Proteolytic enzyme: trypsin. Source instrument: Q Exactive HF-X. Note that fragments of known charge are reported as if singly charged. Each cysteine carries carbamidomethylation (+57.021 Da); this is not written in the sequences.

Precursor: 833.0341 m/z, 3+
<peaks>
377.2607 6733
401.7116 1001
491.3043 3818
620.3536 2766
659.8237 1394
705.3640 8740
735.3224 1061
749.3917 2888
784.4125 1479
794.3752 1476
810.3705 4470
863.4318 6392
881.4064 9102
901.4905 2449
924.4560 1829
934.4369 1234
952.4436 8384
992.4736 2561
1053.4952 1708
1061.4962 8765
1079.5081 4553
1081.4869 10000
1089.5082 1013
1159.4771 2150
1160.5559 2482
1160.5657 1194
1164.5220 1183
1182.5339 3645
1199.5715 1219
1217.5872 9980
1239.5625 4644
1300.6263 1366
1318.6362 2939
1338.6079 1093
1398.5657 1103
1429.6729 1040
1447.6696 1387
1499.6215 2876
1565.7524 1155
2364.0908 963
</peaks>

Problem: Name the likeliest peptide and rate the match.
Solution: SR(+6)EQSSEAAETGVS(ph)ENEENPVR(+6), probability 0.99

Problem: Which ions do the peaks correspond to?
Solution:
ion	m/z
b10+	1081.49
y11-H3PO4+	1217.59
b8+	881.41
y9-H3PO4+	1061.50
b9+	952.44
y3+	377.26
y7+	863.43
b12+	1239.56
b7+	810.37
y4+	491.30
b11+	1182.53
y12-H3PO4+	1318.64
y6+	749.39
y8+	992.47
y9+	1159.48
a10+	1053.50
y12-H3PO4++	659.82
y13-H3PO4+	1447.67
b9-H2O+	934.44
y10-H3PO4+	1160.57
b11-H2O+	1164.52

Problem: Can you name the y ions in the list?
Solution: y3, y4, y6, y7, y8 and y9.

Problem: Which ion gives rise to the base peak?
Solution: At m/z 1081.4869 the ion is b10+, which denotes the first 10 residues (SREQSSEAAE), charge 1+.